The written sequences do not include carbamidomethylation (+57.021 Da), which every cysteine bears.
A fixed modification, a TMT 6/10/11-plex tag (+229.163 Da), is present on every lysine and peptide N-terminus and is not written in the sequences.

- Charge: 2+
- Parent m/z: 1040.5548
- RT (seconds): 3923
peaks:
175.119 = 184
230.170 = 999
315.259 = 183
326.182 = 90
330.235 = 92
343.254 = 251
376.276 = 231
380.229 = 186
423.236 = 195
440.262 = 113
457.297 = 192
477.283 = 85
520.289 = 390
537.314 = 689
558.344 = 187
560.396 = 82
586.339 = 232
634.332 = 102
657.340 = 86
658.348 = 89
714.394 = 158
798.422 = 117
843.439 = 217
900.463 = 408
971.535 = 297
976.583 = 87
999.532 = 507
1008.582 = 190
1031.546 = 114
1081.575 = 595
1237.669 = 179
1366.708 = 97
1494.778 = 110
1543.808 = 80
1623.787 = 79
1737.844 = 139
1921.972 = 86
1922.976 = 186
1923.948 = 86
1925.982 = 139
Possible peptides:
1. LNEQEGVPSVFNPPPAR: very strong
PTMs: only the fixed ones | Formula: C90[13C]4H147N24[15N]O28 | Calculated mass: 2079.0952 Da | Share of listed intensity explained: 80% | Bonds covered: 11 of 16 | Source protein: FAS-associated factor 2 (Faf2, Q3TDN2) | Species: Mus musculus
Ion assignments:
175.119 → y1
230.170 → tag ion
315.259 → a1
326.182 → y3-NH3
343.254 → b1
423.236 → y4-NH3
440.262 → y4
457.297 → b2
520.289 → y5-NH3
537.314 → y5
558.344 → a3
586.339 → b3
634.332 → y6-NH3
714.394 → b4
798.422 → y7
843.439 → b5
900.463 → b6
971.535 → a7
999.532 → b7
1031.546 → parent-H2O^2
1081.575 → y10
1237.669 → y12
1366.708 → y13
1494.778 → y14
1543.808 → b12
1737.844 → y16

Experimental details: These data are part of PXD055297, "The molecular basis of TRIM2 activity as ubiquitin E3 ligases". Organisms in this study: Homo sapiens and Mus musculus. Proteolysis was carried out with trypsin. Peptides were fragmented with HCD.